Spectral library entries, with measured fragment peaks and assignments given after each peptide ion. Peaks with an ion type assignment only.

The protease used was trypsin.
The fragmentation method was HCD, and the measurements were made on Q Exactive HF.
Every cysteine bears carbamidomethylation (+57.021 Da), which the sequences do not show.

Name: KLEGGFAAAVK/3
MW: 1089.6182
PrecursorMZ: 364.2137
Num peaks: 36
102.055 1 imm. E
115.087 12 AA-CO internal
120.081 100 imm. F
129.103 24 y(1)-H2O
130.087 17 y(1)-NH3
143.082 10 AA internal
143.118 7 AV-CO internal
147.113 33 y(1)
171.113 2 AV internal
191.118 2 FA-CO internal
194.632 2 y(4)++
214.119 12 AAA internal
219.113 1 FA internal
228.171 2 y(2)-H2O
230.151 4 y(5)++
242.187 2 b(2)
243.134 1 LE internal
246.181 22 y(2)
262.118 2 GGF internal
313.187 2 AAAV internal
317.219 19 y(3)
353.220 1 b(3)-H2O
357.176 2 LEGG internal
371.230 2 b(3)
388.255 30 y(4)
391.162 4 EGGF internal
428.250 3 b(4)
457.276 5 a(5)
459.293 24 y(5)
467.262 3 b(5)-H2O
485.272 27 b(5)
604.345 6 a(6)
614.329 2 b(6)-H2O
632.342 18 b(6)
675.384 2 a(7)
703.376 4 b(7)
Posterior probability: 0.99

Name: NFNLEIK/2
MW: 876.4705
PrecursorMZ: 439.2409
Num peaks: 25
102.055 6 imm. E
120.080 98 imm. F
129.102 40 y(1)-H2O
130.086 38 y(1)-NH3
147.112 63 y(1)
200.138 13 NL-CO internal
215.138 6 LE-CO internal
228.133 35 NL internal
234.122 100 a(2)
242.185 7 y(2)-H2O
243.133 10 LE internal
245.091 21 b(2)-NH3
260.195 71 y(2)
262.117 25 b(2)
357.174 26 NLE internal
359.133 5 b(3)-NH3
371.227 36 y(3)-H2O
375.201 6 FNL internal
376.159 5 b(3)
389.238 14 y(3)
502.321 33 y(4)
504.243 5 FNLE internal
599.336 16 y(5)-NH3
616.363 59 y(5)
763.432 14 y(6)
Posterior probability: 0.99

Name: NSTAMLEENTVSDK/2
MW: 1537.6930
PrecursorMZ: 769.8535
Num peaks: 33
104.053 6 imm. M
129.102 9 y(1)-H2O
145.097 9 TA-CO internal
147.113 14 y(1)
173.092 8 TA internal
174.087 36 a(2)
185.055 10 b(2)-NH3
202.082 71 b(2)
216.098 6 NT internal
217.137 10 ML-CO internal
245.131 9 ML internal
262.139 14 y(2)
285.119 79 b(3)-H2O
303.129 11 b(3)
349.171 57 y(3)
356.156 68 b(4)-H2O
357.139 13 b(4)-NH3
374.168 20 b(4)
448.241 24 y(4)
474.181 7 EENT internal
505.205 6 b(5)
549.287 16 y(5)
660.308 9 y(12)-H2O++
660.812 14 y(12)-H2O++ M+1
663.330 22 y(6)
792.370 33 y(7)
903.400 15 y(8)-H2O
921.414 97 y(8)
1017.479 7 y(9)-NH3
1034.498 100 y(9)
1165.539 64 y(10)
1236.575 55 y(11)
1337.621 21 y(12)
Posterior probability: 0.99

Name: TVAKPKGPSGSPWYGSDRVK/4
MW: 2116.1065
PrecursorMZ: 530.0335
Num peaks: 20
129.102 25 y(1)-H2O
130.086 3 y(1)-NH3
136.076 100 imm. Y
147.113 3 y(1)
159.092 5 imm. W
173.129 45 a(2)
201.124 12 b(2)
272.160 2 b(3)
402.283 3 y(3)
412.716 3 y(7)++
517.308 2 y(4)
573.293 2 y(16)+++
604.341 5 y(5)
643.353 2 y(6)-H2O
661.364 30 y(6)
746.868 3 y(14)++
810.909 2 y(15)++
824.428 15 y(7)
859.435 4 y(16)++
1010.502 2 y(8)
Posterior probability: 0.99

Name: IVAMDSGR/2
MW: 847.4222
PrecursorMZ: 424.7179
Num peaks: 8
158.092 12 y(1)-NH3
175.119 30 y(1)
185.165 67 a(2)
213.160 15 b(2)
319.172 30 y(3)
434.198 9 y(4)
565.239 16 y(5)
636.277 100 y(6)
Posterior probability: 0.99

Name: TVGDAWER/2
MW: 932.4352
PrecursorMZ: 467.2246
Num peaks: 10
158.092 6 y(1)-NH3
159.092 3 imm. W
173.129 100 a(2)
175.119 26 y(1)
201.123 8 b(2)
490.241 3 y(3)
561.278 25 y(4)
676.306 4 y(5)
716.301 3 y(6)-NH3
733.327 74 y(6)
Posterior probability: 0.99